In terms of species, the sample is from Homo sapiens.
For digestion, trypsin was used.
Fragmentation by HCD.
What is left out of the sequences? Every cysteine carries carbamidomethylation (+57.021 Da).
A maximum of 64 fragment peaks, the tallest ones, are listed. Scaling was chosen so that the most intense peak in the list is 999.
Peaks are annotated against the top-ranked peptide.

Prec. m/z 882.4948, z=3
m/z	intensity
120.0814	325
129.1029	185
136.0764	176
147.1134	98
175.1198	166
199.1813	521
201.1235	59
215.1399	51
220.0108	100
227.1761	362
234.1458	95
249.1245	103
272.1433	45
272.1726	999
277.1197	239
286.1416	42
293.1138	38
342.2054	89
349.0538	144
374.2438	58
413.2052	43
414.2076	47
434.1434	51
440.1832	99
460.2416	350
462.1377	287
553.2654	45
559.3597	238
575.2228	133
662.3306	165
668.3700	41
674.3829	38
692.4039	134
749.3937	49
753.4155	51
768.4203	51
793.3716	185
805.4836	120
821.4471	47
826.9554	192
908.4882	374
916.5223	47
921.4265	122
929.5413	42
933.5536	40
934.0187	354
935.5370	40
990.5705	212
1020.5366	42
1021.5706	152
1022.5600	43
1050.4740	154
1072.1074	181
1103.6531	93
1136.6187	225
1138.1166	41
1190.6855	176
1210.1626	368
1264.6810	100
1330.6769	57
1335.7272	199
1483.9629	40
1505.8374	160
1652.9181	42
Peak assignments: 175.1198 (y1 +R), 559.3597 (y5), 674.3829 (y6 +D), 821.4471 (y7 +F), 908.4882 (y8 +S), 1021.5706 (y9 +I), 1264.6810 (y11 +DK), 1335.7272 (y12 +A), 668.3700 (y12^2), 1505.8374 (y14 +GI), 753.4155 (y14^2), 1652.9181 (y15 +F), 826.9554 (y15^2), 934.0187 (y17^2 +TL), 990.5705 (y18^2 +L), 1072.1074 (y19^2 +Y), 1136.6187 (y20^2 +E), 1210.1626 (y21^2 +F), 227.1761 (b2 +LL), 374.2438 (b3 +F), 199.1813 (a2), 201.1235 (int(IS)), 215.1399 (int(LT)), 249.1245 (int(FE-CO)), 277.1197 (int(FE)), 293.1138 (int(EY)), 440.1832 (int(FEY)), 553.2654 (int(LFEY)), 120.0814 (immonium F), 136.0764 (immonium Y)
Peptide: LLFEYLTLFGIADKISFDLSLAR
Estimated confidence: firm
Precursor mass error: +4.1 ppm; Explained intensity: 55%; Source protein: Histidine--tRNA ligase, mitochondrial (HARS2, P49590); Location: 305-327; Species: Homo sapiens